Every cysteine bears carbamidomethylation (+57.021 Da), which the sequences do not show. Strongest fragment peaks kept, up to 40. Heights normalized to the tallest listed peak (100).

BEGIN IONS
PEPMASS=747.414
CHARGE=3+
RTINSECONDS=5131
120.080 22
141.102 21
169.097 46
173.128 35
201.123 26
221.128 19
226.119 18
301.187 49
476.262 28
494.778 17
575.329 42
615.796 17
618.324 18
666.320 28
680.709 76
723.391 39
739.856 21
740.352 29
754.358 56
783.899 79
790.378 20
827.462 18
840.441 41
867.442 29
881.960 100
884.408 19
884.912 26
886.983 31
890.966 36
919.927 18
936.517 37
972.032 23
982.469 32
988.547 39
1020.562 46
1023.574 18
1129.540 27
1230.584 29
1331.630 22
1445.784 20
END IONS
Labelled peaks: none
Match: unassigned

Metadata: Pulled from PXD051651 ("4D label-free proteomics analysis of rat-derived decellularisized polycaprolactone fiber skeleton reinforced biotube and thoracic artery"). The sample analysed here came from Rattus norvegicus. Decellularized scaffolds trypsin-digested; peptides separated on EASY-nLC 1000 nano-UHPLC, NSI ionization, analysed label-free (4D) on Orbitrap Exploris 480. Conditions of this sample: material: decellularized polycaprolactone fiber reinforced biotube. For digestion, trypsin was used. Fragmentation: HCD.